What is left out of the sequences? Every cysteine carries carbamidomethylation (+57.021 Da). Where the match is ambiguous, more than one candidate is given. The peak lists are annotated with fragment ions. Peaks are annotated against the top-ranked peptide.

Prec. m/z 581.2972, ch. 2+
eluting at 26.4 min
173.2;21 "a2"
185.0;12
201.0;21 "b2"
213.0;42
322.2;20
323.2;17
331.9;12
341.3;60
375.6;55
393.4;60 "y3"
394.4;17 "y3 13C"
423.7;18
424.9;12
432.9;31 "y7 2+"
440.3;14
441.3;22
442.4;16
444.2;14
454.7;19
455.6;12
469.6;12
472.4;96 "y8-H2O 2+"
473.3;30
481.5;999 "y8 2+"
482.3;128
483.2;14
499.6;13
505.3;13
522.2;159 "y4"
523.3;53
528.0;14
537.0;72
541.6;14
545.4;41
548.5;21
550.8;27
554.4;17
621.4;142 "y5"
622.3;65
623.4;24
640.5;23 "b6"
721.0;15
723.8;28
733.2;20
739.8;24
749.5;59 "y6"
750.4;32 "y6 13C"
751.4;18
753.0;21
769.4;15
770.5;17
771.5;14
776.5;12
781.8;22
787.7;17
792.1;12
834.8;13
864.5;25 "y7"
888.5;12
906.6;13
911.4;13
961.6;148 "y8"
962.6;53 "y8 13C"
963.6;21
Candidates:
* AEPDKVEAFR [0.99]
Chemical formula: C51H80N14O17
Calculated monoisotopic mass: 1160.5826 Da
Explained intensity: 61%
Backbone bonds with an ion: 6 of 9
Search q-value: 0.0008
Observed mass: 1160.580 Da
Stretches of unproven order: A1-E2, A8-R10

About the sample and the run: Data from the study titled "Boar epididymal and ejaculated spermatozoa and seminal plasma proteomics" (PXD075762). The sample material stems from Sus scrofa domesticus. The study characterises the proteomes of boar epididymal spermatozoa, ejaculated spermatozoa and seminal plasma to identify seminal plasma proteins bound to ejaculated sperm. Pooled samples from several boars were separated by SDS-PAGE into 20 gel bands each, and each band was analysed by nanoLC-MS/MS, in technical triplicate for the sperm samples. SDS protein extraction, SDS-PAGE (4-20%) cut into 20 bands, in-gel digestion, C18 zip-tip cleanup; nanoLC (PepMap C18 50 cm, 90 min gradient) on LTQ Orbitrap Velos, positive DDA top-20 CID. Conditions of this sample: strain: Pietrain; material: epididymal spermatozoa; health: mature fertile; fraction: gel band 19; extract: SDS extraction, SDS-PAGE in-gel tryptic digest. Protein digestion was performed with trypsin. Instrument used: LTQ Orbitrap Velos. Fragmentation used: CID. Fragment masses are of low resolution, good to about 0.5 m/z.